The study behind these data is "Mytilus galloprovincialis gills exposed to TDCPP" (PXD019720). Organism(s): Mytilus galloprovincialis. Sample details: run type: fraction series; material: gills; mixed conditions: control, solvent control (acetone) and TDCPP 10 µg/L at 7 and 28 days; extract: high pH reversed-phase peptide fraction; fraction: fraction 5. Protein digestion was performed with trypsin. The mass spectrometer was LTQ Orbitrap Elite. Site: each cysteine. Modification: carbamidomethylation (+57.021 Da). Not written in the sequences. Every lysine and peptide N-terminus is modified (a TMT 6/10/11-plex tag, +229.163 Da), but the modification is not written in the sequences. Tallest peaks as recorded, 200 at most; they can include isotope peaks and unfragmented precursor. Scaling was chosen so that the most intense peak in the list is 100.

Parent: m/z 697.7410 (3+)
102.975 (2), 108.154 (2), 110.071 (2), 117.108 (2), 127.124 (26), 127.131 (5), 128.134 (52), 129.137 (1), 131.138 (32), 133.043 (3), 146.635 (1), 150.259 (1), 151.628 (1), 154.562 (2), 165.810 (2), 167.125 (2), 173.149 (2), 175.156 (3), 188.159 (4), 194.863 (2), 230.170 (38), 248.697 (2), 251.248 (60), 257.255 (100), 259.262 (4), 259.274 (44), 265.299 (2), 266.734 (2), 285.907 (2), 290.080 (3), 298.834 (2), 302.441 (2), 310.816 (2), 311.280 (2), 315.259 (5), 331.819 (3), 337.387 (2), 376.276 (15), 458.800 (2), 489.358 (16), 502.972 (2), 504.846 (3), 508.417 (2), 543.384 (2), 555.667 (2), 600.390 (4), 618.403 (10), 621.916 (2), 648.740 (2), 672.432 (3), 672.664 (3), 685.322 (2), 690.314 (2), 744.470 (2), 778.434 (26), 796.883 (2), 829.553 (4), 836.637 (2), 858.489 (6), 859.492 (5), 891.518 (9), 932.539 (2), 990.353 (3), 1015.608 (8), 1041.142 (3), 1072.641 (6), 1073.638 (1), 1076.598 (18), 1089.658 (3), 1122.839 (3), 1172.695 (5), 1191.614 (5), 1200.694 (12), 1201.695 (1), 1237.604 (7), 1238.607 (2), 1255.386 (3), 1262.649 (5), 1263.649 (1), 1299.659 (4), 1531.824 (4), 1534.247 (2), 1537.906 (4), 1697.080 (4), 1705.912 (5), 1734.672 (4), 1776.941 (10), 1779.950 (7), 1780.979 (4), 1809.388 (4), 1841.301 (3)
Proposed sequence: unidentified
Observed mass: 2090.201 Da